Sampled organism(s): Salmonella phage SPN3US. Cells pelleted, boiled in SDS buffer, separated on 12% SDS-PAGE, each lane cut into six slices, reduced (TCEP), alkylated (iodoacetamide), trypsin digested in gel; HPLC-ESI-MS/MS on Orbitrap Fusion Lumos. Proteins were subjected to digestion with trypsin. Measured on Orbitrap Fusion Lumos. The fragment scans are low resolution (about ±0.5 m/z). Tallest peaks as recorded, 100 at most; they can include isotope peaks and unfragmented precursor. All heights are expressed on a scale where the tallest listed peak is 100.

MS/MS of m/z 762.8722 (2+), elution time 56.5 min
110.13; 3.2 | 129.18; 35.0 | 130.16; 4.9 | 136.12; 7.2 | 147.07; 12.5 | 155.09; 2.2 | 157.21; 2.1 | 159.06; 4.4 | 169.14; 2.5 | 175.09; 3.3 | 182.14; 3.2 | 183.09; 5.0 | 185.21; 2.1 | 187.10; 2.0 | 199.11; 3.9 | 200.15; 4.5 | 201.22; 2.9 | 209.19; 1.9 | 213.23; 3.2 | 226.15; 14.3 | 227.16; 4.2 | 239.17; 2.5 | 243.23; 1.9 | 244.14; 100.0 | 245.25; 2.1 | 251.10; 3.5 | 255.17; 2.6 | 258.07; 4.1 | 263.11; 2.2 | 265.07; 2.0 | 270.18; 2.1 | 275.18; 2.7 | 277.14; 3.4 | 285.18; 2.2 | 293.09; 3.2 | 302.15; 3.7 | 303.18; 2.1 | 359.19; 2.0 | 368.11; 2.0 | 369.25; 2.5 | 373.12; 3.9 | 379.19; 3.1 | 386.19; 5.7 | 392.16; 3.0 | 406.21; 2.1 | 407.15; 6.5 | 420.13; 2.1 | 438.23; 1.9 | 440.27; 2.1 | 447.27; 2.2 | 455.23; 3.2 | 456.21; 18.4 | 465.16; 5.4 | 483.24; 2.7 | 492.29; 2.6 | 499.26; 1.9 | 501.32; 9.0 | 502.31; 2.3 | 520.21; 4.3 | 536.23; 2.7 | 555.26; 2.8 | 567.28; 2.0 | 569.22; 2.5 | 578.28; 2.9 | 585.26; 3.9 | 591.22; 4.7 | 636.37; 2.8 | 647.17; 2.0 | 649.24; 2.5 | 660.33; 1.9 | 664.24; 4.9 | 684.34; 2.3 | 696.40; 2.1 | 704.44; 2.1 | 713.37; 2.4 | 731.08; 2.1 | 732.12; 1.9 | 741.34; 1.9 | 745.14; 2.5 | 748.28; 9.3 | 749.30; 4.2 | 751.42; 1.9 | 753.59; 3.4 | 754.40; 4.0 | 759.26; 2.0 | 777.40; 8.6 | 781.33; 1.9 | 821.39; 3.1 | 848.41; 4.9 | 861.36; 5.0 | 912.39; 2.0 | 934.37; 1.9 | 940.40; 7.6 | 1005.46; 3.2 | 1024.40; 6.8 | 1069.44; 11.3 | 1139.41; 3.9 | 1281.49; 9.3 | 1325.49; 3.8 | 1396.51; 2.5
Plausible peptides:
- KAWDYLYEPDPK [near certain, 99%]
PTMs: none
Precursor mass error: +0.1 ppm
Bonds covered: 11 of 11
Precursor neutral mass: 1523.730 Da
Order not shown by the fragments: none
Peak labels: 147.07 y1 | 244.14 y2 | 359.19 y3 | 456.21 y4 | 585.26 y5 | 748.28 y6 | 861.36 y7 | 1024.40 y8 | 1139.41 y9 | 1325.49 y10 | 1396.51 y11 | 200.15 b2 | 386.19 b3 | 501.32 b4 | 664.24 b5 | 777.40 b6 | 940.40 b7 | 1069.44 b8 | 1281.49 b10 | 129.18 y1-H2O | 226.15 y2-H2O | 438.23 y4-H2O | 567.28 y5-H2O | 182.14 b2-H2O | 183.09 b2-NH3 | 369.25 b3-NH3 | 483.24 b4-H2O | 636.37 a5 | 136.12 imm Y | 159.06 imm W | 502.31 b4 iso1 | 749.30 y6 iso1